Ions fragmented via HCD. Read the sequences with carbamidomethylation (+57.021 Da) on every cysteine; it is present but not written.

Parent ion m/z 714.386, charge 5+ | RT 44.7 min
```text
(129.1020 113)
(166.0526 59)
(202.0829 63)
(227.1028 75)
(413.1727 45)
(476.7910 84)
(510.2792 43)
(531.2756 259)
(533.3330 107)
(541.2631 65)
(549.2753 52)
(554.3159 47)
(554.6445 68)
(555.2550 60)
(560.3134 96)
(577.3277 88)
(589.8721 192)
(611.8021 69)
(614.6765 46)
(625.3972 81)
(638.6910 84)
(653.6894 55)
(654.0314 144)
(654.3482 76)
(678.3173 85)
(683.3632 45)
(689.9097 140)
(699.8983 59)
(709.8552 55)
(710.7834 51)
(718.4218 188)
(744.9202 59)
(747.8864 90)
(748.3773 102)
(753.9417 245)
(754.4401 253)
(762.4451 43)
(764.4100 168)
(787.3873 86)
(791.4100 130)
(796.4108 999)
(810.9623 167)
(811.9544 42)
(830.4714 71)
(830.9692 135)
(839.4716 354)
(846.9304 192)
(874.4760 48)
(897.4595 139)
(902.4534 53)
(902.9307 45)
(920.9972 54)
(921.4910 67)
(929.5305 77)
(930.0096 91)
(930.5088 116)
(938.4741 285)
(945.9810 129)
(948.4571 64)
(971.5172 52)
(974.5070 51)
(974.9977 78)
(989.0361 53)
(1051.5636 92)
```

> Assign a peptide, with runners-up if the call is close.
- SNAPRVKAKIIAEGANGPTTPEADKIFLERNIM[Oxidation] (very high, 99%)

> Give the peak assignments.
166.0526,y(1)
202.0829,b(2)
227.1028,internal PE
476.7910,b(9)(2+)
531.2756,y(13)(3+)
533.3330,b(10)(2+)
541.2631,internal PEADK
549.2753,y(4)
589.8721,b(11)(2+)
625.3972,b(12)(2+)
654.3482,internal PEADKI
678.3173,y(5)
683.3632,y(11)(2+)
689.9097,b(13)(2+)
710.7834,parent-H2O(5+)
718.4218,b(14)(2+)
747.8864,y(12)(2+)
753.9417,b(15)(2+)
754.4401,b(15)(2+) iso1
764.4100,y(13)-CH4SO(2+)
791.4100,y(6)
796.4108,y(13)(2+)
810.9623,b(16)(2+)
830.4714,b(17)-H2O(2+)
830.9692,b(17)-NH3(2+)
839.4716,b(17)(2+)
846.9304,y(14)(2+)
874.4760,y(7)-CH4SO
897.4595,y(15)(2+)
929.5305,b(19)-H2O(2+)
930.0096,b(19)-NH3(2+)
930.5088,b(19)-NH3(2+) iso1
938.4741,y(7)
945.9810,y(16)(2+)
974.5070,y(17)(2+)
989.0361,b(20)(2+)
1051.5636,y(8)

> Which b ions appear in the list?
b2, b9, b10, b11, b12, b13, b14, b15, b16, b17 and b20.

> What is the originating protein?
Glutamate dehydrogenase 1, mitochondrial (GLUD1, P00367), residues 391 to 423.